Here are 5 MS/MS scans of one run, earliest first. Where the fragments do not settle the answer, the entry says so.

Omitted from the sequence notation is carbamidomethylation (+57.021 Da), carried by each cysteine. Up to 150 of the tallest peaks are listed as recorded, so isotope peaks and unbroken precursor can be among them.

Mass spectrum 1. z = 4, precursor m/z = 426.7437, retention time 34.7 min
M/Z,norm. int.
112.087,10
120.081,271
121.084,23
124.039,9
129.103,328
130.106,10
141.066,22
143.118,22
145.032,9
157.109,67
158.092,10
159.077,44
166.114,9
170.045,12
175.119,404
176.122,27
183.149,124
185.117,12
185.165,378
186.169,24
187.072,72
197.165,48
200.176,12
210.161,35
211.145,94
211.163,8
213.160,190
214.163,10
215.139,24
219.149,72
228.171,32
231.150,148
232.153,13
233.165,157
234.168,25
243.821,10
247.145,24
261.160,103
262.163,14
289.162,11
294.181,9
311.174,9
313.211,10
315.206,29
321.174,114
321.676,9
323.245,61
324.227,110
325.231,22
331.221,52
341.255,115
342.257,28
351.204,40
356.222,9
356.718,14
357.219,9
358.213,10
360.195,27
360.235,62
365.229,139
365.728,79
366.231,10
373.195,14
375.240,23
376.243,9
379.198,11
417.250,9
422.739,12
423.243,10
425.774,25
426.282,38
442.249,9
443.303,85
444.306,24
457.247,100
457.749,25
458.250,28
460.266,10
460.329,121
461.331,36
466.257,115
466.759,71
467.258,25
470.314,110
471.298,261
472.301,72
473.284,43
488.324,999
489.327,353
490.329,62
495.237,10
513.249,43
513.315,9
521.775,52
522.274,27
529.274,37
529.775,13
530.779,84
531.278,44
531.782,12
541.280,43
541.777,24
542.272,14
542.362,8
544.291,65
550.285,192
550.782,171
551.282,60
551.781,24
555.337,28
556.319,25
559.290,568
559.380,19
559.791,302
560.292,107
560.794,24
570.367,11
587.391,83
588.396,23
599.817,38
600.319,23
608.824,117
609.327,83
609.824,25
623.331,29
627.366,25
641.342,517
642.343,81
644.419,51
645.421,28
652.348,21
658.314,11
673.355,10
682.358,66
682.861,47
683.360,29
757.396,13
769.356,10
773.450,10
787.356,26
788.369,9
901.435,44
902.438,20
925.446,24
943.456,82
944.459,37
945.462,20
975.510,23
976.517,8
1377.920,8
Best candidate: KVLFVGESDIRERR
Certainty: near certain, 99%
Alternative assignments: nothing close
Formula: C74H126N24O22; Monoisotopic mass: 1702.9479 Da; Share of listed intensity explained: 73%; Bonds covered: 11 of 13; Source protein: HCLS1-binding protein 3 (HS1BP3, Q53T59); Neutral mass: 1702.946 Da
Identified fragments:
112.087 → Imm-R-NH3
120.081 → Imm-F
121.084 → Imm-F M+1
157.109 → y1-H2O
158.092 → y1-NH3
159.077 → internal GE-CO
166.114 → y2^2
175.119 → y1
176.122 → y1 M+1
185.165 → internal VL-CO
186.169 → internal VL-CO M+1
187.072 → internal GE
200.176 → a2
210.161 → b2-H2O
211.145 → b2-NH3
211.163 → b2-H2O M+1
213.160 → internal VL
214.163 → internal VL M+1
219.149 → internal FV-CO
228.171 → b2
233.165 → internal LF-CO
234.168 → internal LF-CO M+1
243.821 → y5^3
247.145 → internal FV
261.160 → internal LF
262.163 → internal LF M+1
311.174 → y7^3
313.211 → y2-H2O
323.245 → b3-H2O
324.227 → b3-NH3
325.231 → b3-NH3 M+1
331.221 → y2
341.255 → b3
342.257 → b3 M+1
356.222 → y5-H2O^2
356.718 → y5-NH3^2
357.219 → y5-NH3^2 M+1
365.229 → y5^2
365.728 → y5^2 M+1
366.231 → y5^2 M+2
373.195 → y9^3
417.250 → internal LFVG
422.739 → y6^2
423.243 → y6^2 M+1
442.249 → y3-H2O
460.266 → y3
460.329 → a4
461.331 → a4 M+1
466.257 → y7^2
466.759 → y7^2 M+1
467.258 → y7^2 M+2
470.314 → b4-H2O
471.298 → b4-NH3
472.301 → b4-NH3 M+1
488.324 → b4
489.327 → b4 M+1
490.329 → b4 M+2
521.775 → y8-H2O^2
522.274 → y8-H2O^2 M+1
530.779 → y8^2
531.278 → y8^2 M+1
531.782 → y8^2 M+2
550.285 → y9-H2O^2
550.782 → y9-H2O^2 M+1
551.282 → y9-H2O^2 M+2
551.781 → y9-H2O^2 M+3
555.337 → internal IRER
559.290 → y9^2
559.791 → y9^2 M+1
560.292 → y9^2 M+2
560.794 → y9^2 M+3
570.367 → b5-NH3
587.391 → b5
588.396 → b5 M+1
599.817 → y10-H2O^2
600.319 → y10-H2O^2 M+1
608.824 → y10^2
609.327 → y10^2 M+1
609.824 → y10^2 M+2
644.419 → b6
645.421 → b6 M+1
673.355 → y11-H2O^2
682.358 → y11^2
682.861 → y11^2 M+1
683.360 → y11^2 M+2
773.450 → b7
975.510 → b9
976.517 → b9 M+1

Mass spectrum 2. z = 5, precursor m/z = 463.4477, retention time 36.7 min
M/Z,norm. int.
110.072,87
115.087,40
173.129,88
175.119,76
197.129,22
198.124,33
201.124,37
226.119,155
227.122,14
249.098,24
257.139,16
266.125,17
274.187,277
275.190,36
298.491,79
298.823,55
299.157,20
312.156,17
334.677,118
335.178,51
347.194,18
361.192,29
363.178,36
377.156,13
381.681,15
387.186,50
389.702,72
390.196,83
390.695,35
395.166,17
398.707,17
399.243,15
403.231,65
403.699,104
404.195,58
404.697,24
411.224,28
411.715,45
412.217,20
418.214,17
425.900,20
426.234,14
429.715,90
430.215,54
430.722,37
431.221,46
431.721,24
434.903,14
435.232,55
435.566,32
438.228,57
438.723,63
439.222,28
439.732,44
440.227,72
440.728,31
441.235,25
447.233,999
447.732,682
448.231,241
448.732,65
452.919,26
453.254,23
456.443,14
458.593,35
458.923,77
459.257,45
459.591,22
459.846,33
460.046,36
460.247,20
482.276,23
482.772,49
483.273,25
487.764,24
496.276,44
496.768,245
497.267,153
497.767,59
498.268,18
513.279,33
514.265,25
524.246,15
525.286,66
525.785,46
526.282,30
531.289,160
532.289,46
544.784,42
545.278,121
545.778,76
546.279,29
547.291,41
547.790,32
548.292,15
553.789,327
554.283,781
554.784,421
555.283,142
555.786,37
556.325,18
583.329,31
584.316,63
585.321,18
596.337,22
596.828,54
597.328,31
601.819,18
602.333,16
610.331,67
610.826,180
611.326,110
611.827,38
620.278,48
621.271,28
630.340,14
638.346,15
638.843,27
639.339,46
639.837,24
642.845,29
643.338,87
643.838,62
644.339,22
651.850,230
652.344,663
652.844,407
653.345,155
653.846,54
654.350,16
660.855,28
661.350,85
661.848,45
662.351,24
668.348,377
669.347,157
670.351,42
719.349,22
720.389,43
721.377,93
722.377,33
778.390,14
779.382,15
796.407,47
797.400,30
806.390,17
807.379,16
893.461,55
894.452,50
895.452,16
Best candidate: RLQ[Deamidated]NAHTGLDLTVPQHQEVR
Certainty: toss-up, 50%
Alternative assignments: RLQN[Deamidated]AHTGLDLTVPQHQEVR, toss-up, 45%
Too few site-determining ions to place the modification firmly.
Source protein: HCLS1-binding protein 3 (HS1BP3, Q53T59); Neutral mass: 2312.202 Da
Identified fragments, assuming the first:
110.072 → Imm-H
173.129 → internal TV-CO
175.119 → y1
197.129 → internal VP
198.124 → internal PQ-CO
201.124 → internal TV
226.119 → internal PQ
227.122 → internal PQ M+1
266.125 → internal QH
274.187 → y2
275.190 → y2 M+1
298.491 → y7^3
298.823 → y7^3 M+1
299.157 → y7^3 M+2
334.677 → y5^2
335.178 → y5^2 M+1
361.192 → b6^2
363.178 → internal PQH
377.156 → internal HQE-H2O
387.186 → internal TGLD
389.702 → y6-H2O^2
390.196 → y6-NH3^2
390.695 → y6-NH3^2 M+1
395.166 → internal HQE
398.707 → y6^2
403.231 → y3
411.715 → b7^2
412.217 → b7^2 M+1
426.234 → internal TVPQ
438.228 → y7-H2O^2
438.723 → y7-NH3^2
439.222 → y7-NH3^2 M+1
440.227 → b8^2
440.728 → b8^2 M+1
447.233 → y7^2
447.732 → y7^2 M+1
448.231 → y7^2 M+2
448.732 → y7^2 M+3
459.846 → precursor-H2O^5
460.046 → precursor-NH3^5
460.247 → precursor-NH3^5 M+1
487.764 → b9-H2O^2
496.768 → b9^2
497.267 → b9^2 M+1
497.767 → b9^2 M+2
498.268 → b9^2 M+3
513.279 → b4
514.265 → y4-NH3
531.289 → y4
532.289 → y4 M+1
545.278 → b10-H2O^2
545.778 → b10-H2O^2 M+1
546.279 → b10-H2O^2 M+2
547.291 → y9^2
547.790 → y9^2 M+1
548.292 → y9^2 M+2
554.283 → b10^2
554.784 → b10^2 M+1
555.283 → b10^2 M+2
555.786 → b10^2 M+3
556.325 → a5
584.316 → b5
585.321 → b5 M+1
601.819 → b11-H2O^2
610.826 → b11^2
611.326 → b11^2 M+1
611.827 → b11^2 M+2
620.278 → internal PQHQE
652.344 → b12-H2O^2
652.844 → b12-H2O^2 M+1
653.345 → b12-H2O^2 M+2
653.846 → b12-H2O^2 M+3
661.350 → b12^2
661.848 → b12^2 M+1
662.351 → b12^2 M+2
668.348 → y5
669.347 → y5 M+1
670.351 → y5 M+2
719.349 → internal PQHQEV
721.377 → b6
722.377 → b6 M+1
778.390 → y6-H2O
779.382 → y6-NH3
796.407 → y6
893.461 → y7

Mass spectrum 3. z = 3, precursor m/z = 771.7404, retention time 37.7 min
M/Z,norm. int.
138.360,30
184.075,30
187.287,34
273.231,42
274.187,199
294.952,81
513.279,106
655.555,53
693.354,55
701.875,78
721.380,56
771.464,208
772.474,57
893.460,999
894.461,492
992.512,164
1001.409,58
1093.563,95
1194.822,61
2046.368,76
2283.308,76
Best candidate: RLQN[Deamidated]AHTGLDLTVPQHQEVR
Certainty: likely, 65%
Alternative assignments: RLQ[Deamidated]NAHTGLDLTVPQHQEVR, long shot, 20%
Too few site-determining ions to place the modification firmly.
Source protein: HCLS1-binding protein 3 (HS1BP3, Q53T59); Neutral mass: 2312.199 Da
Identified fragments, assuming the first:
274.187 → y2
513.279 → b4
701.875 → b13-H2O^2
721.380 → b6
893.460 → y7
894.461 → y7 M+1
992.512 → b9
1093.563 → y9

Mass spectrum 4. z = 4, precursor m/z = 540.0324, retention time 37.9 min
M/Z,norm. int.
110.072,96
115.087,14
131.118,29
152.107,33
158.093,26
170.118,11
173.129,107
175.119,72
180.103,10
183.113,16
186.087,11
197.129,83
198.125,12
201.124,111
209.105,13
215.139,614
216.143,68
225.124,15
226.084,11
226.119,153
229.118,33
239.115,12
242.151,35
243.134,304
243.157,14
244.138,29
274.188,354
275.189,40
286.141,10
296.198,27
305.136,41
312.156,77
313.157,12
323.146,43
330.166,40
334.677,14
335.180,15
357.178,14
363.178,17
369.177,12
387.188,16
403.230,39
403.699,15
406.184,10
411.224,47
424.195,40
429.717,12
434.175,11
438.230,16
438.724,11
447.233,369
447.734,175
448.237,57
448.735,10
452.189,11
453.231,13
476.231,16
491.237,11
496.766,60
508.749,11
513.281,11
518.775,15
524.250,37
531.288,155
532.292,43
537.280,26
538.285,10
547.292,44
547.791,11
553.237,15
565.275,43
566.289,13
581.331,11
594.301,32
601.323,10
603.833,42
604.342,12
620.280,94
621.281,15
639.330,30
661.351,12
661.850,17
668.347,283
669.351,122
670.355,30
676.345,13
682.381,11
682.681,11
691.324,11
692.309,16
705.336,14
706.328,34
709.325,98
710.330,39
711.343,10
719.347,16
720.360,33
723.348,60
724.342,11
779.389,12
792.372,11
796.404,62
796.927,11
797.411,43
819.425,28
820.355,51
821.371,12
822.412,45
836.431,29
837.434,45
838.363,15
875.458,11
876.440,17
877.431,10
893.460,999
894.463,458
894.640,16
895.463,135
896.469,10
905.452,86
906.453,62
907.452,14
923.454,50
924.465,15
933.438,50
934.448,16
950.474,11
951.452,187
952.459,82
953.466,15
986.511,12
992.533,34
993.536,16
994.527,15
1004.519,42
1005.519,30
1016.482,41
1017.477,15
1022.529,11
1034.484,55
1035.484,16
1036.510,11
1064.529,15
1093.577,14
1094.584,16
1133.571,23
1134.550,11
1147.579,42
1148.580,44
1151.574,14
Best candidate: LQ[Deamidated]NAHTGLDLTVPQHQEVR
Certainty: likely, 70%
Alternative assignments: LQN[Deamidated]AHTGLDLTVPQHQEVR, long shot, 25%
Too few site-determining ions to place the modification firmly.
Source protein: HCLS1-binding protein 3 (HS1BP3, Q53T59); Neutral mass: 2156.100 Da
Identified fragments, assuming the first:
110.072 → Imm-H
158.093 → y1-NH3
173.129 → internal TV-CO
175.119 → y1
183.113 → internal TV-H2O
186.087 → internal NA
197.129 → internal VP
198.125 → internal PQ-CO
201.124 → internal TV
209.105 → internal AH
215.139 → a2
216.143 → a2 M+1
225.124 → b2-H2O
226.119 → internal PQ
229.118 → internal LD
239.115 → internal HT
243.134 → b2
244.138 → b2 M+1
274.188 → y2
275.189 → y2 M+1
286.141 → internal GLD
312.156 → internal DLT-H2O
313.157 → internal DLT-H2O M+1
323.146 → internal NAH
330.166 → internal DLT
334.677 → y5^2
357.178 → b3
363.178 → internal PQH
387.188 → internal TGLD
403.230 → y3
424.195 → internal NAHT
438.230 → y7-H2O^2
438.724 → y7-NH3^2
447.233 → y7^2
447.734 → y7^2 M+1
448.237 → y7^2 M+2
448.735 → y7^2 M+3
452.189 → internal Q[Deamidated]NAH
476.231 → b9^2
491.237 → internal PQHQ
496.766 → y8^2
513.281 → y4-H2O
531.288 → y4
532.292 → y4 M+1
537.280 → a5
538.285 → a5 M+1
547.292 → y9^2
547.791 → y9^2 M+1
565.275 → b5
603.833 → y10^2
620.280 → internal PQHQE
621.281 → internal PQHQE M+1
661.351 → y11^2
661.850 → y11^2 M+1
668.347 → y5
669.351 → y5 M+1
670.355 → y5 M+2
705.336 → b7-H2O
719.347 → internal PQHQEV
723.348 → b7
796.404 → y6
796.927 → y14^2
797.411 → y6 M+1
836.431 → b8
875.458 → y7-H2O
876.440 → y7-NH3
893.460 → y7
894.463 → y7 M+1
895.463 → y7 M+2
896.469 → y7 M+3
923.454 → a9
924.465 → a9 M+1
933.438 → b9-H2O
934.448 → b9-H2O M+1
951.452 → b9
952.459 → b9 M+1
953.466 → b9 M+2
992.533 → y8
993.536 → y8 M+1
1064.529 → b10
1093.577 → y9
1094.584 → y9 M+1
1147.579 → b11-H2O
1148.580 → b11-H2O M+1

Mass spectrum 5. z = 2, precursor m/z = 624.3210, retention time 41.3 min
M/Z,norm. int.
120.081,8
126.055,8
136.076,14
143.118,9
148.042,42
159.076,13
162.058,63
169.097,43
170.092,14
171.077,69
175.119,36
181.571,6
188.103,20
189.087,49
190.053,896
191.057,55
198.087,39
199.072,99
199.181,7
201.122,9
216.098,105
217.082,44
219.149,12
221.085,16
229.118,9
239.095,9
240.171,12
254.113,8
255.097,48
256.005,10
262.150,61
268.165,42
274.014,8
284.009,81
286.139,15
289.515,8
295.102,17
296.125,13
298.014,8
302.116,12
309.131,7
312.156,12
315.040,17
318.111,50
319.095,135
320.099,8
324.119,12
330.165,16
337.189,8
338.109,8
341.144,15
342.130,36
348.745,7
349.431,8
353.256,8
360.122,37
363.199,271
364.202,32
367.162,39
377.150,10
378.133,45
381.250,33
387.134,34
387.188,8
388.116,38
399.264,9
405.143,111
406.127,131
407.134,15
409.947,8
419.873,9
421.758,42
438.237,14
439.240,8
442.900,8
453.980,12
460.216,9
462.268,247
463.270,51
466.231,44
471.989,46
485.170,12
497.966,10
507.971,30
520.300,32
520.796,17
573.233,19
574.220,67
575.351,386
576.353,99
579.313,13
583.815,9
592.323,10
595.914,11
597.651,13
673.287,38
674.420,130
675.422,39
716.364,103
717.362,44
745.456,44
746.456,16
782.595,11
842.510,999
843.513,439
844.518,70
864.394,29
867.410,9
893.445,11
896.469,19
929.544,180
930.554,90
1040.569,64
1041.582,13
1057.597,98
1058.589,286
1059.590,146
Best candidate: [Carbamyl]-M[Oxidation]QSPAVLVTSR
Certainty: very likely, 90%
Alternative assignments: nothing close
Formula: C51H90N16O18S; Monoisotopic mass: 1246.6340 Da; Share of listed intensity explained: 53%; Bonds covered: 10 of 10; Source protein: HCLS1-binding protein 3 (HS1BP3, Q53T59); Neutral mass: 1246.627 Da
Identified fragments:
169.097 → internal PA
171.077 → internal TS-H2O
175.119 → y1
188.103 → internal QS-CO
189.087 → internal TS
198.087 → internal QS-H2O
201.122 → internal VT
216.098 → internal QS
262.150 → y2
268.165 → internal PAV
363.199 → y3
364.202 → y3 M+1
381.250 → internal PAVL
421.758 → y8^2
462.268 → y4
463.270 → y4 M+1
520.300 → y10-H2O^2
575.351 → y5
576.353 → y5 M+1
592.323 → precursor-CH4SO^2
674.420 → y6
675.422 → y6 M+1
745.456 → y7
746.456 → y7 M+1
842.510 → y8
843.513 → y8 M+1
844.518 → y8 M+2
929.544 → y9
930.554 → y9 M+1
1040.569 → y10-NH3
1041.582 → y10-NH3 M+1
1057.597 → y10

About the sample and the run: Organism: Homo sapiens. Protein digestion was performed with trypsin. Dissociation method: HCD.